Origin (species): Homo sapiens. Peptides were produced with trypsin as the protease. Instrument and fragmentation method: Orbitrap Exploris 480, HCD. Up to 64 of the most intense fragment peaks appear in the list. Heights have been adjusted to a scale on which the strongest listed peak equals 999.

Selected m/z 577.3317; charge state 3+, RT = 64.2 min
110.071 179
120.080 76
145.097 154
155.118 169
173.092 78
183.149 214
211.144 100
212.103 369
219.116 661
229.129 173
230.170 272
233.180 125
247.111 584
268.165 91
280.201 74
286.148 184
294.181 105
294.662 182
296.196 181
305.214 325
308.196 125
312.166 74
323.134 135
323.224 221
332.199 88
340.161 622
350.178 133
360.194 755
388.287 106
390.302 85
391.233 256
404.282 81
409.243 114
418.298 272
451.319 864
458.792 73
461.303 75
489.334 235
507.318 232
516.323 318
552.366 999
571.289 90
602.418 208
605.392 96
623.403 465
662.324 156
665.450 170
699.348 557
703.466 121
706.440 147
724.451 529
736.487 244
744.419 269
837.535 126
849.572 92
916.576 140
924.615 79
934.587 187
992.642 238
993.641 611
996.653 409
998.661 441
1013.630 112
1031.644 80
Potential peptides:
1) M[Oxidation]VIPNQPPLTATK[TMTpro], 0.99
Chemical formula: C71[13C]7H133N17[15N]2O22S | Precursor mass error: -2.1 ppm | Intensity explained: 60% | Bond coverage: 10 of 12 | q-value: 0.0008 | From protein: Lipoma-preferred partner (LPP, Q93052) | Residues: 164-176
Fragment assignments: 451.319 y1 +K[TMTpro], 552.366 y2 +T, 623.403 y3 +A, 724.451 y4 +T, 837.535 y5 +L, 934.587 y6 +P, 1031.644 y7 +P, 516.323 y7++, 247.111 b2 +M[Oxidation]V, 360.194 b3 +I, 571.289 b5 +PN, 699.348 b6 +Q, 605.392 y3-H2O, 706.440 y4-H2O, 916.576 y6-H2O, 458.792 y6-H2O++, 1013.630 y7-H2O, 507.318 y7-H2O++, 296.196 b3-CH4SO, 219.116 a2, 332.199 a3, 145.097 TA-CO internal, 173.092 TA internal, 183.149 IP-CO internal, 211.144 IP internal, 212.103 PN internal, 308.196 PPL internal, 340.161 PNQ internal, 409.243 PPLT internal, 305.214 cleaved tag